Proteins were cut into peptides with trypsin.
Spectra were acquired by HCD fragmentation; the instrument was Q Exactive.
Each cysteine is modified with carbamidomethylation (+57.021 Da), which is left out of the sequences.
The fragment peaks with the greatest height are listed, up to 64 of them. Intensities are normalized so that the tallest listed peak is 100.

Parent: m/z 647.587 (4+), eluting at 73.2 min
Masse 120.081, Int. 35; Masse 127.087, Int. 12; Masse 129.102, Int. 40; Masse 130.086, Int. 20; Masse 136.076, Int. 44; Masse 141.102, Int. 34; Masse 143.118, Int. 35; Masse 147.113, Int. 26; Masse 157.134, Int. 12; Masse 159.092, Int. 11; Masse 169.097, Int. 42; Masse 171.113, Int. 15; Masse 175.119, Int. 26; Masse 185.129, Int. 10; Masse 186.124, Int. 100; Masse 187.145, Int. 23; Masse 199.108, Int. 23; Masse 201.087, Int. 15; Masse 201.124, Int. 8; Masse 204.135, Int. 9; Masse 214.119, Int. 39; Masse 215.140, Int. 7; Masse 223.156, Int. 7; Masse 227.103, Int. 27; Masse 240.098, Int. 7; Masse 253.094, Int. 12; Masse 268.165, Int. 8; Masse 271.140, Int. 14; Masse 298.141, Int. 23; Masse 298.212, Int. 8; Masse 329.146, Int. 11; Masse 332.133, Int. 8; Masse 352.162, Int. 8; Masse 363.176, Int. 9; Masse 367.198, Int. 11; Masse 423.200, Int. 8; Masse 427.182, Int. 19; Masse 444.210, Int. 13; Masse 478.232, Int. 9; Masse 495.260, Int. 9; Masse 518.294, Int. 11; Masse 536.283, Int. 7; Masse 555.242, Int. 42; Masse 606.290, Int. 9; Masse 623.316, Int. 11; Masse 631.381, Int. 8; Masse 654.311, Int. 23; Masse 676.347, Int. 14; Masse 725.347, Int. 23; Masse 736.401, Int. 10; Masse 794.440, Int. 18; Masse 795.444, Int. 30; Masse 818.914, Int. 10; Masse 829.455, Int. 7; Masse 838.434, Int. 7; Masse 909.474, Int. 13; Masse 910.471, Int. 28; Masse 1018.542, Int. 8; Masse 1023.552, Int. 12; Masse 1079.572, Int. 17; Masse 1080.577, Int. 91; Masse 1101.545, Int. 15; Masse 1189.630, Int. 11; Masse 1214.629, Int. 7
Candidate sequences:
1. PEAEQVALLAVDHINNHLQQGYK [99%]
Modifications: none
Backbone bonds with an ion: 16 of 22
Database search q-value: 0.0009
Specificity: one end was not made by the enzyme
Order not shown by the fragments: P1-E2, A10-D12, N15-H17, G21-Y22
Assignments:
129.102: y1-H2O
130.086: y1-NH3
136.076: Y immonium
147.113: y1
199.108: a2
227.103: b2
298.141: b3
298.212: int ALL
329.146: int AEQ
352.162: int VDH
367.198: y3
423.200: int AVDH
427.182: b4
478.232: y4-NH3
495.260: y4
555.242: b5
606.290: y5-NH3
623.316: y5
654.311: b6
676.347: y11 2+
725.347: b7
736.401: y6
818.914: y14 2+
838.434: b8
1101.545: y9
1214.629: y10